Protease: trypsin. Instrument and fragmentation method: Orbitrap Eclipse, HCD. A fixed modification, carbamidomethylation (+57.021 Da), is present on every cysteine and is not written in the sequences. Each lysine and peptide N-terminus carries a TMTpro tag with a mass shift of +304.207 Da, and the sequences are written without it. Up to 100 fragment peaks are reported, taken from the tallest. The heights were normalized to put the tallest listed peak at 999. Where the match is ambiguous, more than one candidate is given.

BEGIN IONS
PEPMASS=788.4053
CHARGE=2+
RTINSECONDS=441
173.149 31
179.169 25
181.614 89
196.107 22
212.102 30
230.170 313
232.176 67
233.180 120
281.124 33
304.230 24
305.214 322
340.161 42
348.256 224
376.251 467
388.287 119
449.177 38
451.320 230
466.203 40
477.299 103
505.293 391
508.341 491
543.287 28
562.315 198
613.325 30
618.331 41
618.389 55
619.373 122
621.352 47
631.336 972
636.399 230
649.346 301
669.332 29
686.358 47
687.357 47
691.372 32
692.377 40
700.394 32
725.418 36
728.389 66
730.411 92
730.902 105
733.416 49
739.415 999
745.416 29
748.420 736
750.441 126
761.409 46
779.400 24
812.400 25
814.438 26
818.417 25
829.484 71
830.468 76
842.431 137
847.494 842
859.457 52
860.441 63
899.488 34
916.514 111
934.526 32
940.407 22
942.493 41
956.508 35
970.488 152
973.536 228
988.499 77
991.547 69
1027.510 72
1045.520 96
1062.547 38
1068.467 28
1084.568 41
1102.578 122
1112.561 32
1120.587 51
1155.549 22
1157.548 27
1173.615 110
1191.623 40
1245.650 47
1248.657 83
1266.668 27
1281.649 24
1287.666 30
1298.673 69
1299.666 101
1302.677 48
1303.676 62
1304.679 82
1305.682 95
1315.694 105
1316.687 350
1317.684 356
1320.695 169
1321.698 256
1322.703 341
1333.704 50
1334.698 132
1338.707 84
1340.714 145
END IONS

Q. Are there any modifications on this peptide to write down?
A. Yes: phosphorylation on S4.

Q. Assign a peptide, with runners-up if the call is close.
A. AEGS(ph)PNQGK
Reliability: secure

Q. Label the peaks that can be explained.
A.
739.42	precursor-98^2+
631.34	b4-98
847.49	y5
508.34	y2
376.25	b1
505.29	b2
305.21	whole tag
451.32	y1
636.40	y3
973.54	y7-98
348.26	a1
562.32	b3
970.49	b7-98
842.43	b6-98
750.44	y4
619.37	y3-17
1102.58	y8-98
916.51	y6-98
477.30	a2
830.47	y5-17
1027.51	b8-98
728.39	b5-98
618.39	y3-18
733.42	y4-17
340.16	internal PNQ
212.10	internal PN
1068.47	b7
779.40	precursor-18^2+
940.41	b6

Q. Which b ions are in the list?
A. b1, b2, b3, b6 and b7.

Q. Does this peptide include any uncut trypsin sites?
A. The peptide contains none.

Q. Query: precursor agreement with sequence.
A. That is an error of +0.6 ppm, since the calculated m/z is 788.4048.